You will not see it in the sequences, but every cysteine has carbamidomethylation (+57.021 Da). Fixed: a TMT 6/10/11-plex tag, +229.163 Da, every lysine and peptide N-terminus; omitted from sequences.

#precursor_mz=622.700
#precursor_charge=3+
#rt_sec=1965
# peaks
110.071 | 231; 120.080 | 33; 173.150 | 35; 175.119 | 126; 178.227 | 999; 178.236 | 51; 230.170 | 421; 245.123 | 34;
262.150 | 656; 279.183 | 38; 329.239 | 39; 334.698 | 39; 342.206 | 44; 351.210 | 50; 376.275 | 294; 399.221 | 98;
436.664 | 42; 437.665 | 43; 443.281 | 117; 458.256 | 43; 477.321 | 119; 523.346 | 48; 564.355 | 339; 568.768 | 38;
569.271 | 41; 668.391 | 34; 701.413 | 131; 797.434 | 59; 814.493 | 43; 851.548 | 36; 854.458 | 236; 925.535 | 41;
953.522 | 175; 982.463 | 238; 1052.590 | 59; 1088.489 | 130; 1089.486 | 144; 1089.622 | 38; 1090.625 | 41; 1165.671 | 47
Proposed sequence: VNPQEGVVLHSTK [99%]
Mods: only the fixed ones
Chemical formula: C77[13C]8H142N20[15N]2O24
Calculated monoisotopic mass: 1865.0776 Da
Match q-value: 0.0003
Protein: Bifunctional UDP-N-acetylglucosamine 2-epimerase/N-acetylmannosamine kinase (Gne, O35826)
Residues: 478-490
Fragment matches:
- 110.071: imm. H
- 230.170: whole tag
- 329.239: b1
- 342.206: y4-H2O^2
- 351.210: y4^2
- 376.275: y1
- 443.281: b2
- 477.321: y2
- 564.355: y3
- 668.391: b4
- 701.413: y4
- 797.434: b5
- 814.493: y5
- 854.458: b6
- 925.535: a7
- 953.522: b7
- 1052.590: b8
- 1165.671: b9

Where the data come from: The sample is from Rattus norvegicus. The digest was prepared with trypsin. Instrument and fragmentation method: Q Exactive, HCD.